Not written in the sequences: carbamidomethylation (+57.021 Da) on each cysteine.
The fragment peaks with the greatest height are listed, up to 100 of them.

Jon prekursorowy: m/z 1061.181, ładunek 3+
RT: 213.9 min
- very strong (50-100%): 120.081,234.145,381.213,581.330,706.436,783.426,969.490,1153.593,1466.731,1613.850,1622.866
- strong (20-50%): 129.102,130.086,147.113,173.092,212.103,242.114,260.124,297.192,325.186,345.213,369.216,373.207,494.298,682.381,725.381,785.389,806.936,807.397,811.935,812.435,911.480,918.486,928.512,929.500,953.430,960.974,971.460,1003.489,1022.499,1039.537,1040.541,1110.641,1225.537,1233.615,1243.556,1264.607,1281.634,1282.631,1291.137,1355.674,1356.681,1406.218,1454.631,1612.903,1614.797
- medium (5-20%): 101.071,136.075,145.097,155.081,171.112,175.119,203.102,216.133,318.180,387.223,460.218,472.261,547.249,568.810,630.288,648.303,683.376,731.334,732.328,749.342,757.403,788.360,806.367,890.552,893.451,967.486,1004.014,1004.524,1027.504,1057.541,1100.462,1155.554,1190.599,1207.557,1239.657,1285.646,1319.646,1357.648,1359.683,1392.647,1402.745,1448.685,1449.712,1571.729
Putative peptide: TAFGTSTTGFGTNPGGLFGQQNQQTTSLFSK picked at isotope +1 (confidence 0.90)
Mods: none
Calculated mass: 3179.5160 Da
Share of listed intensity explained: 57%
Bonds covered: 17 of 30
Protein's organism: Homo sapiens
Neutral mass: 3180.521 Da (M+1 peak)
Order not fixed by the main ion series: T1-A2, F3-F10, G11-N13, P14-G16, G19-Q20
Identified fragments:
  147.113 y1
  234.145 y2
  381.213 y3
  494.298 y4
  581.330 y5
  682.381 y6
  783.426 y7
  911.480 y8
  1039.537 y9
  1153.593 y10
  1281.634 y11
  1466.731 y13
  807.397 y14++
  969.490 y18++
  1003.489 y29+++
  173.092 b2
  971.460 b10
  1243.556 b13
  1454.631 b16
  129.102 y1-H2O
  130.086 y1-NH3
  216.133 y2-H2O
  1022.499 y9-NH3
  1264.607 y11-NH3
  1448.685 y13-H2O
  1449.712 y13-NH3
  960.974 y18-NH3++
  155.081 b2-H2O
  460.218 b5-H2O
  547.249 b6-H2O
  648.303 b7-H2O
  749.342 b8-H2O
  806.367 b9-H2O
  953.430 b10-H2O
  1225.537 b13-H2O
  145.097 a2
  171.112 internal GL
  203.102 internal TT
  212.103 internal NP
  242.114 internal TTG-H2O
  260.124 internal TTG
  318.180 internal GLF
  325.186 internal PGGL
  101.071 Imm-Q
  120.081 Imm-F
  1040.541 y9 M+1
  1282.631 y11 M+1

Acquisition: Sample source (organism): Homo sapiens. Recorded for this sample: material: cell line; strain: DOV13. Cleaved with trypsin. How were the ions fragmented? By HCD.